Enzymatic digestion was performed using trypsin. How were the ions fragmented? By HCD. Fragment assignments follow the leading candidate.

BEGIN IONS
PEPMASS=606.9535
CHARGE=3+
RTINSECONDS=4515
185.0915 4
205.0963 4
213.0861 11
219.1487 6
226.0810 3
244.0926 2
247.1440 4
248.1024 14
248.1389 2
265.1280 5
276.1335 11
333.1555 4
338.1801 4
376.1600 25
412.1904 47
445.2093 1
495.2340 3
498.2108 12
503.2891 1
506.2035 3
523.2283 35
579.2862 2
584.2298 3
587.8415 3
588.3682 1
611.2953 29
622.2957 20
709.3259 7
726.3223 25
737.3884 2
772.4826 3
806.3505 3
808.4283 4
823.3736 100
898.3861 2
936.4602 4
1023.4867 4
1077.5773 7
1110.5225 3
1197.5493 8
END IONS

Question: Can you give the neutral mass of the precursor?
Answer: The value is 1817.839 Da, the product of (m/z − 1.00728) and 3.

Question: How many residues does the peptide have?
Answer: The peptide has 15 residues.

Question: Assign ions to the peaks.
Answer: 338.18 y2, 498.21 y3, 611.30 y4, 726.32 y5, 823.37 y6, 412.19 y6++, 936.46 y7, 1023.49 y8, 1110.52 y9, 1197.55 y10, 248.10 b2, 376.16 b3, 523.23 b4, 622.30 b5, 709.33 b6, 806.35 y6-NH3, 506.20 b4-NH3, 495.23 a4, 185.09 int(PD-CO), 213.09 int(PD), 219.15 int(FV-CO), 247.14 int(FV), 248.14 int(FQ-CO), 276.13 int(FQ)

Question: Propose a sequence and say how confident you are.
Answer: {"[Carbamyl]-GFQFVSSSLPDIC[Carbamidomethyl]YR": "very strong, 99%"}

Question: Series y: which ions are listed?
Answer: y2, y3, y4, y5, y6, y7, y8, y9 and y10.

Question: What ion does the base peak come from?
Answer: The annotation at m/z 823.3736 is y6, which stands for the last 6 residues (PDICYR), charge 1+.